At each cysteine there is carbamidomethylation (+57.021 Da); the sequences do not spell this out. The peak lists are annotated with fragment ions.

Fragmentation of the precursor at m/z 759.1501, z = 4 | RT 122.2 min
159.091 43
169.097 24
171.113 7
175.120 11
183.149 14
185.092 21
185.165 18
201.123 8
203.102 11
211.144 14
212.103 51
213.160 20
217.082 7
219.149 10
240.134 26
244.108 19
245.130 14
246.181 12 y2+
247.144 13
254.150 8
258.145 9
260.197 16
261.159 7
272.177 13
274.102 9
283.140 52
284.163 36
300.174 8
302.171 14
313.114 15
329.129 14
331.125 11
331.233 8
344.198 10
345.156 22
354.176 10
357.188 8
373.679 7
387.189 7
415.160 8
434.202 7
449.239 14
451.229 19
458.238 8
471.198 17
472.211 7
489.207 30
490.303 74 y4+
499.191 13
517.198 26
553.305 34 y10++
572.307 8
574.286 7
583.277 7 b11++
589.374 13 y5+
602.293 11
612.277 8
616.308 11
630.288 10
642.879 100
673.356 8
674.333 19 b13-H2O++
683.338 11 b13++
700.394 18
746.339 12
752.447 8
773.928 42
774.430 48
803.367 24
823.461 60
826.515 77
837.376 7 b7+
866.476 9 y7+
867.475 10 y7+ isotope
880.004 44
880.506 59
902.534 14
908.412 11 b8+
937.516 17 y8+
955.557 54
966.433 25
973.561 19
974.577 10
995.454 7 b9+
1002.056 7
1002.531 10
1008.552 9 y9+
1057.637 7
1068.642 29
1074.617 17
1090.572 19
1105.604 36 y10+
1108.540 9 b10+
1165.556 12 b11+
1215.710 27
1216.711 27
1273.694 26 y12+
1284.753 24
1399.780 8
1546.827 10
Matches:
1. MGYEDKLASLGVTLPNAPAPAANYVPFVK [very strong]
Monoisotopic mass: 3032.5681 Da
Matched intensity: 16%
Bonds covered: 14 of 28
Source protein: Endoribonuclease L-PSP family protein (SPO3730, Q5LM34)
Position in protein: 1-29
Species: Ruegeria pomeroyi
Order not fixed by the main ion series: M1-L7, V12-T13, L14-A17, P18-A19, N23-Y24, P26-F27, V28-K29
Apparently also in the isolation window: GDTGWIVFDPLTAKETAAAALK, 3+, precursor 759.07. Ions: y2+ 260.197, b3+ 274.102, b4+ 331.125, y3+ 331.233, b6+ 630.288, y8+ 774.430, y9+ 902.534, y10+ 973.561, y11+ 1074.617, y13+ 1284.753, y14+ 1399.780

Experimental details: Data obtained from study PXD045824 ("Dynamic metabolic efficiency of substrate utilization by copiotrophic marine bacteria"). Species listed for the study: Alteromonas macleodii and Ruegeria pomeroyi DSS-3. Sample details: strain: DSS-3; material: cells; medium: glucose + acetate. Digest: trypsin. Note that the instrument was Orbitrap Fusion.